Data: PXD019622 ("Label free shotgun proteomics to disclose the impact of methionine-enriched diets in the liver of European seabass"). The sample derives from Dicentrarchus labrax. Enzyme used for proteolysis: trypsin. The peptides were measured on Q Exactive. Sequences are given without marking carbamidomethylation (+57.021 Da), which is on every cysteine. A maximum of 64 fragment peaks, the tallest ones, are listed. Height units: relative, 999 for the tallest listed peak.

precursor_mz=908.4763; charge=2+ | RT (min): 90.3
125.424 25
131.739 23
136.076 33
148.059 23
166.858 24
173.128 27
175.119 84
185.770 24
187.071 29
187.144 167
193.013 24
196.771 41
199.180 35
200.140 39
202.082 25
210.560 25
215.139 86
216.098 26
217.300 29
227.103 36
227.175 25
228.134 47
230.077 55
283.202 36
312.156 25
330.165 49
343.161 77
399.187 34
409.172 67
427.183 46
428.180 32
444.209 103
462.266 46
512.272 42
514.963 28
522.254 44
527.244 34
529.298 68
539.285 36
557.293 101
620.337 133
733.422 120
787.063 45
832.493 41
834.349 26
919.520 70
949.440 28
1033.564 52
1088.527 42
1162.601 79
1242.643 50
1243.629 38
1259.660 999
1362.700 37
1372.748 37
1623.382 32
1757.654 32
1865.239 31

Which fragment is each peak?
y12 1259.66, a2 187.14, y6 620.34, y7 733.42, b4 444.21, b5 557.29, b2 215.14, y1 175.12, y11 1162.60, int LDN 343.16, y9 919.52, a5 529.30, int DN 230.08, y10 1033.56, y12-NH3 1242.64, b3 330.17, int NL 228.13, b4-NH3 427.18, y4 462.27, y8 832.49, int NL-CO 200.14, y13 1372.75, b5-H2O 539.29, int PE 227.10, int PENSV 527.24, int PENS 428.18, b3-H2O 312.16, int NS 202.08

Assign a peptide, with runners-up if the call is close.
1. TLDNLPENSVIGTSSLR (99%)

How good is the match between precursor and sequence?
Using the theoretical m/z of 908.4760, one obtains an error of +0.4 ppm.

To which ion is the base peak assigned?
Peak m/z 1259.660 -> y12: the last 12 residues (PENSVIGTSSLR), charge 1+.

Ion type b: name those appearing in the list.
b2, b3, b4 and b5.